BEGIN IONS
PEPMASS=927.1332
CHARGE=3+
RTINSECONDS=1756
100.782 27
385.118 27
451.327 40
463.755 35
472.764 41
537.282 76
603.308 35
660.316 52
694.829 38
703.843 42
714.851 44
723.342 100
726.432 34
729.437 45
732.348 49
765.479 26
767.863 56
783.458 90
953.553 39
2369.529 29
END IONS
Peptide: [TMTpro]-VSTHSQEMDSGAEYGIGSSTK[TMTpro], 99%
Chemical formula: C104[13C]14H189N27[15N]4O43S; Calculated mass: 2778.3627 Da; Intensity explained: 80%; Bond coverage: 11 of 20; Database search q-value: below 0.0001
Fragment assignments: 451.327: y1 | 726.432: y4 | 783.458: y5 | 953.553: y7 | 729.437: b4 | 472.764: b6²⁺ | 537.282: b7²⁺ | 660.316: b9²⁺ | 703.843: b10²⁺ | 732.348: b11²⁺ | 767.863: b12²⁺ | 463.755: b6-H2O²⁺ | 694.829: b10-H2O²⁺ | 723.342: b11-H2O²⁺

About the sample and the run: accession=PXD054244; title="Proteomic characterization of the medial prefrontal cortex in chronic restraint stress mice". The sample under study is from Mus musculus. Recorded for this sample: material: medial prefrontal cortex. Digestion protease: trypsin. MS/MS acquired on Orbitrap Fusion Lumos.